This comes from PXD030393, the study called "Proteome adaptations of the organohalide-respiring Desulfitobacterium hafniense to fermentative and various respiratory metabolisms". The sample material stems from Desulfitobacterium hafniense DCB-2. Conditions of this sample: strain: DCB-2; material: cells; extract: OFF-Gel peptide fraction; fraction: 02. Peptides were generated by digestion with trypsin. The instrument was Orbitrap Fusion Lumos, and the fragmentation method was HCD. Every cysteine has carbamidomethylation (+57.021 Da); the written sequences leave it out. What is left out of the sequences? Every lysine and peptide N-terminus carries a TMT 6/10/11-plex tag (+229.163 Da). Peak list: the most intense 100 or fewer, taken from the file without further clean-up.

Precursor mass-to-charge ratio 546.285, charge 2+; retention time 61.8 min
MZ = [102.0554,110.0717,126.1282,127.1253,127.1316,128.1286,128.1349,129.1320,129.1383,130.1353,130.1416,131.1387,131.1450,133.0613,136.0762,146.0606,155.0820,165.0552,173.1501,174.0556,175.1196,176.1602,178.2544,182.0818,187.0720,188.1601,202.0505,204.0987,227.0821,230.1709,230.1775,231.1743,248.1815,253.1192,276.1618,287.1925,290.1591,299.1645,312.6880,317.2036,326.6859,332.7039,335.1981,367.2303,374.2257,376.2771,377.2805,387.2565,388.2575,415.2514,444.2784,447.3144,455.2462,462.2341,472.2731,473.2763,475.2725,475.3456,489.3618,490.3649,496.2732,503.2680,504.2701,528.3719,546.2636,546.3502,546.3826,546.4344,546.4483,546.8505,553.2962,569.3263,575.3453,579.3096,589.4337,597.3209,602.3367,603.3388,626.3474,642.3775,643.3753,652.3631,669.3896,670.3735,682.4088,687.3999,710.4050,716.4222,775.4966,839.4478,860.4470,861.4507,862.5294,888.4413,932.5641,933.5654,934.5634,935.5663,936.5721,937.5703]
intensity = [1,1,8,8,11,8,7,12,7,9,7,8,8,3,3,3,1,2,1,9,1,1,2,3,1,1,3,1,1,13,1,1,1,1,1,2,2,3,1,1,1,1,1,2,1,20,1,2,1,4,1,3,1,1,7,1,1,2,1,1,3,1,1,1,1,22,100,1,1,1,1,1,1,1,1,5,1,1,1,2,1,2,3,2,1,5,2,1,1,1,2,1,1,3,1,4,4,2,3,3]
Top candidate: HETLEAY
Match probability: 0.75
Assigned peaks: tag ion = 230.1709; tag reporter = 129.1320; tag reporter = 127.1316; tag reporter = 130.1353; tag reporter = 131.1387; tag reporter = 131.1450; tag reporter = 128.1286; tag reporter = 126.1282; tag reporter = 127.1253; tag reporter = 128.1349; tag reporter = 129.1383; tag reporter = 130.1416; b3+ = 597.3209; y1+ = 182.0818; b2+ = 496.2732; immonium Y = 136.0762; b1+ = 367.2303; b4+ = 710.4050; b5+ = 839.4478; a3+ = 569.3263; b3-H2O+ = 579.3096; immonium E = 102.0554; y2+ = 253.1192; tag ion iso1 = 231.1743; immonium H = 110.0717; a4+ = 682.4088